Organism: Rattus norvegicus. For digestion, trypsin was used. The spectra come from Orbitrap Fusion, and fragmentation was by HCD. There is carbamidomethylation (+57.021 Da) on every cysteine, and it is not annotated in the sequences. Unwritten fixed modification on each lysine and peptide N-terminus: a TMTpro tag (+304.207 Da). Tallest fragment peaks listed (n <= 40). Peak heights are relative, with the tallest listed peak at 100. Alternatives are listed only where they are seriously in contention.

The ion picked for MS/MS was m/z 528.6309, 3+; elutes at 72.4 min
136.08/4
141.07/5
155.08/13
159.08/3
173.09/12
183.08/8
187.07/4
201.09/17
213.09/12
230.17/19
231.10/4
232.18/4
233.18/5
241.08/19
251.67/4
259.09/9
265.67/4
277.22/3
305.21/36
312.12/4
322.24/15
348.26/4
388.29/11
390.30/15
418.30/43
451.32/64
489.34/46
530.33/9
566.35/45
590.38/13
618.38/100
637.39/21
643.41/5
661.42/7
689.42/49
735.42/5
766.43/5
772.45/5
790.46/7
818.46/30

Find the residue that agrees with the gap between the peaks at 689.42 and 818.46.
The gap is 129.04, which matches glutamate (E), residue mass 129.04.

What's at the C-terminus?
K, lysine.

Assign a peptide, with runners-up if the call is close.
LAEAEEADK
Estimated probability: 99%
Other contenders: nothing close

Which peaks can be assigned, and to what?
618.38 is b3, 451.32 is y1, 689.42 is b4, 489.34 is b2, 566.35 is y2, 418.30 is b1, 305.21 is whole tag, 818.46 is b5, 637.39 is y3, 241.08 is internal EE-H2O, 201.09 is internal AE, 390.30 is a1, 590.38 is a3, 173.09 is internal AE-CO, 259.09 is internal EE, 183.08 is internal AE-H2O, 661.42 is a4, 790.46 is a5, 766.43 is y4, 231.10 is internal EE-CO, 187.07 is internal AD, 159.08 is internal AD-CO